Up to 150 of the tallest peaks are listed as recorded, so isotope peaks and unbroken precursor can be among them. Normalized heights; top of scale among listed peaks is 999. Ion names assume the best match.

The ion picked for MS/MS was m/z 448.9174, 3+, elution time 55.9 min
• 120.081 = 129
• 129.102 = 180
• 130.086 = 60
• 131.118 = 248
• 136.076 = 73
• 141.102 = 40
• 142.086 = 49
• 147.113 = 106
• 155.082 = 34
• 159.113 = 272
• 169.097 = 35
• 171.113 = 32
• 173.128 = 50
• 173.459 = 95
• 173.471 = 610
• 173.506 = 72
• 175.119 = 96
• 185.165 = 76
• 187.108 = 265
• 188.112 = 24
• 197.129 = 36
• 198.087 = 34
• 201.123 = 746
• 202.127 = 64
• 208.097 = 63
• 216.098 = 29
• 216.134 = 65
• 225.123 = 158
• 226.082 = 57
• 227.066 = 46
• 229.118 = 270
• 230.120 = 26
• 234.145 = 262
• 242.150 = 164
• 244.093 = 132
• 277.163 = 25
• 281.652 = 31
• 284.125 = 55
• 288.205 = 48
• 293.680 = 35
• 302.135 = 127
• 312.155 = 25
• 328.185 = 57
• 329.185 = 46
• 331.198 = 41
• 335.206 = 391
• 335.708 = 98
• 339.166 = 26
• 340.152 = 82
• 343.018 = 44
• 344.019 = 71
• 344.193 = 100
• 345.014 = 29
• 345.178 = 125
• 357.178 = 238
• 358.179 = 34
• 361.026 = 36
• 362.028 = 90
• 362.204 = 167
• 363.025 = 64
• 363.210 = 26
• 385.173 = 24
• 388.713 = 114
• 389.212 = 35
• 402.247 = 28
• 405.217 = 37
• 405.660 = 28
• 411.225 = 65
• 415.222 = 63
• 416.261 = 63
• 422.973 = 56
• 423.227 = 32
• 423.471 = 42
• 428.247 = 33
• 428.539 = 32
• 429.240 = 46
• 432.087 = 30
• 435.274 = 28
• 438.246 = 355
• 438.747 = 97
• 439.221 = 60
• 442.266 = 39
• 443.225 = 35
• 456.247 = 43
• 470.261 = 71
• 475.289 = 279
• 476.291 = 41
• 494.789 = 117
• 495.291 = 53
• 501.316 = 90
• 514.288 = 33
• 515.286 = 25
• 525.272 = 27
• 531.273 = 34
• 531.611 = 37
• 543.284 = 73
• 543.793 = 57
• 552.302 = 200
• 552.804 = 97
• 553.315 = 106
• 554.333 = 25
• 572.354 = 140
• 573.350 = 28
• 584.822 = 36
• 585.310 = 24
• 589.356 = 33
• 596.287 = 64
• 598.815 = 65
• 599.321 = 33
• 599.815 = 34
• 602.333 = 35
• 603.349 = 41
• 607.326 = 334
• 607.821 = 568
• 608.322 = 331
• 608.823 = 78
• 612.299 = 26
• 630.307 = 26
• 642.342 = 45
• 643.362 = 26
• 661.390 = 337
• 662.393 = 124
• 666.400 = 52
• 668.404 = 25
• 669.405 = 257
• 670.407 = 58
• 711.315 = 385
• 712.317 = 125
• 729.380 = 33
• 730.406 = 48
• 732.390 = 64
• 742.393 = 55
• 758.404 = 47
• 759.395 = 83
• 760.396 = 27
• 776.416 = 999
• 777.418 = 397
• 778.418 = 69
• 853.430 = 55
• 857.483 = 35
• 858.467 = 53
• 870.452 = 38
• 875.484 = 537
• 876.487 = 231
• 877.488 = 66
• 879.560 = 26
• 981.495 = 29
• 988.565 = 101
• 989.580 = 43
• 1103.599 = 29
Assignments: [(129.102, "y(1)-H2O"), (130.086, "y(1)-NH3"), (147.113, "y(1)"), (198.087, "int(QS-H2O)"), (201.123, "int(DL-CO)"), (202.127, "int(DL-CO) isotope"), (216.098, "int(QS)"), (216.134, "y(2)-H2O"), (225.123, "b(2)-NH3"), (229.118, "int(DL)"), (230.120, "int(DL) isotope"), (234.145, "y(2)"), (242.150, "b(2)"), (244.093, "int(QD)"), (302.135, "int(DK[Carboxymethyl])"), (328.185, "int(DLV)"), (331.198, "y(5)++"), (339.166, "b(3)-H2O"), (340.152, "b(3)-NH3"), (344.193, "y(3)-H2O"), (345.178, "y(3)-NH3"), (357.178, "b(3)"), (358.179, "b(3) isotope"), (362.204, "y(3)"), (363.210, "y(3) isotope"), (388.713, "y(6)++"), (389.212, "y(6)++ isotope"), (411.225, "y(10)+++"), (415.222, "int(DK[Carboxymethyl]L)"), (429.240, "y(7)-H2O++"), (438.246, "y(7)++"), (438.747, "y(7)++ isotope"), (442.266, "a(4)"), (456.247, "int(QDLV)"), (470.261, "b(4)"), (475.289, "y(4)"), (476.291, "y(4) isotope"), (494.789, "y(8)++"), (495.291, "y(8)++ isotope"), (514.288, "int(LVDK[Carboxymethyl])"), (515.286, "int(K[Carboxymethyl]LQS)"), (543.793, "y(9)-NH3++"), (552.302, "y(9)++"), (552.804, "y(9)++ isotope"), (607.326, "y(10)-H2O++"), (607.821, "y(10)-NH3++"), (608.322, "y(10)-NH3++ isotope"), (608.823, "y(10)-NH3++ 2nd isotope"), (661.390, "y(5)"), (662.393, "y(5) isotope"), (758.404, "y(6)-H2O"), (759.395, "y(6)-NH3"), (760.396, "y(6)-NH3 isotope"), (776.416, "y(6)"), (777.418, "y(6) isotope"), (778.418, "y(6) 2nd isotope"), (853.430, "b(7)-NH3"), (870.452, "b(7)"), (875.484, "y(7)"), (876.487, "y(7) isotope"), (877.488, "y(7) 2nd isotope"), (988.565, "y(8)"), (1103.599, "y(9)")]
Peptide call: LQDLVDK[Carboxymethyl]LQSK, favoured
Observed mass: 1343.730 Da

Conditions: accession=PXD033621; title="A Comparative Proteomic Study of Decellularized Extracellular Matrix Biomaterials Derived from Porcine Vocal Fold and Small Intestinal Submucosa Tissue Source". Biological source: Sus scrofa. Recorded for this sample: material: vocal fold; treatment: native (not decellularized). Digestion of the proteins employed trypsin. Data acquired on Orbitrap Fusion.